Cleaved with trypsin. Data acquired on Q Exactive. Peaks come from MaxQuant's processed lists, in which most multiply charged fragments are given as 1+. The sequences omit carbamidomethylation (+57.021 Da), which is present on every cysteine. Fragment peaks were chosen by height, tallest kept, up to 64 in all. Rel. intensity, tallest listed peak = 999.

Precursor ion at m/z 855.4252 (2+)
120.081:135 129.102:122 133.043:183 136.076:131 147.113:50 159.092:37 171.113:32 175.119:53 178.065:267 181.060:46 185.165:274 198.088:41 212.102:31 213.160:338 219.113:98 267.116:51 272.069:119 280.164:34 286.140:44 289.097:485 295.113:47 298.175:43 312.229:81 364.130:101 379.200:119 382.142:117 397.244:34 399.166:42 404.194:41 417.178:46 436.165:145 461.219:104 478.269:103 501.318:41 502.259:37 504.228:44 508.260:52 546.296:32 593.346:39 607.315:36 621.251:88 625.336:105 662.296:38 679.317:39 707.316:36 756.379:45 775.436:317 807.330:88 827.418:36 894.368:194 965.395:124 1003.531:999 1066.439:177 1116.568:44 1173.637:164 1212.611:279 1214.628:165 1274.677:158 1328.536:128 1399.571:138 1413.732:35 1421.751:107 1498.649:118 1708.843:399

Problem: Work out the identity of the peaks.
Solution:
147.113: y1
379.200: y3
478.269: y4
775.436: y7
1003.531: y9
1173.637: y11
1274.677: y12
1421.751: y13
289.097: b2
436.165: b3
707.316: b6
129.102: y1-H2O
272.069: b2-NH3
133.043: a1
280.164: int. PTV-H2O
298.175: int. PTV
397.244: int. PTVV
625.336: int. PMPTVV
120.081: imm(F)

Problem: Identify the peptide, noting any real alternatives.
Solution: CQFTGLPMPTVVMTK (99%)

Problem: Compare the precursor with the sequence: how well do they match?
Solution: Referenced to the computed m/z of 855.4248, the error is +0.5 ppm.